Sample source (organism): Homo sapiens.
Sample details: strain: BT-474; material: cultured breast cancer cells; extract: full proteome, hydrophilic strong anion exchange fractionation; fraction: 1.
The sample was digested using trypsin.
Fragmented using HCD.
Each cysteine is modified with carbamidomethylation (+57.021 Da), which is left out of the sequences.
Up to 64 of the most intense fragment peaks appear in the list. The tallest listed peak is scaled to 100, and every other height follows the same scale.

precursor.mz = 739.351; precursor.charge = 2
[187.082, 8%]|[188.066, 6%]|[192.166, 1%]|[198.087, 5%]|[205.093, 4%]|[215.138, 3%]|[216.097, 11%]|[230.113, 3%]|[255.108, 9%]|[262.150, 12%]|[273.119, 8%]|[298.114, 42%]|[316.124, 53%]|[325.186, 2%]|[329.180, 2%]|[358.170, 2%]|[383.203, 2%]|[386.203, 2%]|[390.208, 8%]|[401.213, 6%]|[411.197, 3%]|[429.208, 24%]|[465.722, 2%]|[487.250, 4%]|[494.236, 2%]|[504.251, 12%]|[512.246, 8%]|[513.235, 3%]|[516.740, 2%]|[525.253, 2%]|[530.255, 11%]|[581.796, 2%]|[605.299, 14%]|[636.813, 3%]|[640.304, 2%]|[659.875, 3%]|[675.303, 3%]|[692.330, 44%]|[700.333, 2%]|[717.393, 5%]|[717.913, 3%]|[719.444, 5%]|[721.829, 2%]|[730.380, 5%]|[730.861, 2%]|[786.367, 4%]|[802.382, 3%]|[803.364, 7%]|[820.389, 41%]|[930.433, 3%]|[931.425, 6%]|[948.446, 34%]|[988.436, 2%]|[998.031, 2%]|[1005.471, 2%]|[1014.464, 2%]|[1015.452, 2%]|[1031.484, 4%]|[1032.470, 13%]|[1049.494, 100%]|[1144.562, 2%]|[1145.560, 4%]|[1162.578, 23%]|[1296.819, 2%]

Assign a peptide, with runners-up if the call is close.
* (+43.01)-GSQITQQSTNQSR (confidence 0.99)

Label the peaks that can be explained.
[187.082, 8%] ?|[188.066, 6%] b2|[192.166, 1%] ?|[198.087, 5%] internal SQ-H2O|[205.093, 4%] ?|[215.138, 3%] internal IT|[216.097, 11%] internal SQ|[230.113, 3%] internal TQ|[255.108, 9%] ?|[262.150, 12%] y2|[273.119, 8%] ?|[298.114, 42%] b3-H2O|[316.124, 53%] b3|[325.186, 2%] ?|[329.180, 2%] internal SQI|[358.170, 2%] internal TQQ|[383.203, 2%] ?|[386.203, 2%] ?|[390.208, 8%] y3|[401.213, 6%] a4|[411.197, 3%] b4-H2O|[429.208, 24%] b4|[465.722, 2%] y8-H2O 2+|[487.250, 4%] ?|[494.236, 2%] ?|[504.251, 12%] y4|[512.246, 8%] b5-H2O|[513.235, 3%] ?|[516.740, 2%] y9-NH3 2+|[525.253, 2%] y9 2+|[530.255, 11%] b5|[581.796, 2%] y10 2+|[605.299, 14%] y5|[636.813, 3%] y11-H2O 2+|[640.304, 2%] b6-H2O|[659.875, 3%] ?|[675.303, 3%] y6-NH3|[692.330, 44%] y6|[700.333, 2%] ?|[717.393, 5%] ?|[717.913, 3%] ?|[719.444, 5%] ?|[721.829, 2%] ?|[730.380, 5%] ?|[730.861, 2%] ?|[786.367, 4%] b7|[802.382, 3%] y7-H2O|[803.364, 7%] y7-NH3|[820.389, 41%] y7|[930.433, 3%] y8-H2O|[931.425, 6%] y8-NH3|[948.446, 34%] y8|[988.436, 2%] ?|[998.031, 2%] ?|[1005.471, 2%] ?|[1014.464, 2%] ?|[1015.452, 2%] ?|[1031.484, 4%] y9-H2O|[1032.470, 13%] y9-NH3|[1049.494, 100%] y9|[1144.562, 2%] y10-H2O|[1145.560, 4%] y10-NH3|[1162.578, 23%] y10|[1296.819, 2%] ?